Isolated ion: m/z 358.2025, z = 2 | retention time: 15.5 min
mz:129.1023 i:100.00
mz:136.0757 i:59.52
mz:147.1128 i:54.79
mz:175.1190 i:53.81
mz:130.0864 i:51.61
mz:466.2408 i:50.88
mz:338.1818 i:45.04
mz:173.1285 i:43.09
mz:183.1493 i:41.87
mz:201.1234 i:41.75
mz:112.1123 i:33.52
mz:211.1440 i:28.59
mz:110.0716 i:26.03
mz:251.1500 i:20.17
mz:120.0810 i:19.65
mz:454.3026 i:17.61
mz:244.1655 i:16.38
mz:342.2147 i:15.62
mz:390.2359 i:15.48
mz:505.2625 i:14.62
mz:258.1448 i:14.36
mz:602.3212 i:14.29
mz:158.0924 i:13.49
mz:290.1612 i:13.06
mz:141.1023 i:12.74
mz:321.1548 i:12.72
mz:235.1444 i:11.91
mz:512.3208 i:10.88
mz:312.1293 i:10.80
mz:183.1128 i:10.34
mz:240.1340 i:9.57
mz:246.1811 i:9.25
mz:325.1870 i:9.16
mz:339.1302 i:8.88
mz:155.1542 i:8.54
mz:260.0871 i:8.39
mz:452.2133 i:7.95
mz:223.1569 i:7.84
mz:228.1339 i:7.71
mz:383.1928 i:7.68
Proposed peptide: (+26.02)-IADGSVK (confidence 70%)
Observed mass: 714.390 Da
Marked peaks: y(1)-H2O = 129.1023; y(1) = 147.1128; y(1)-NH3 = 130.0864; a(2) = 183.1493; a(1) = 112.1123; b(2) = 211.1440; y(4) = 390.2359; y(5) = 505.2625; y(2) = 246.1811; internal-DGS = 260.0871; b(5)-H2O = 452.2133; b(4) = 383.1928

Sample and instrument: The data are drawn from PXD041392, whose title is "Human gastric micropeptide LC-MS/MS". Sample origin: Homo sapiens. Recorded for this sample: extract: 3-10 kDa ultrafiltration fraction. The protease used was trypsin. Spectra were recorded on Orbitrap Fusion Lumos using HCD fragmentation.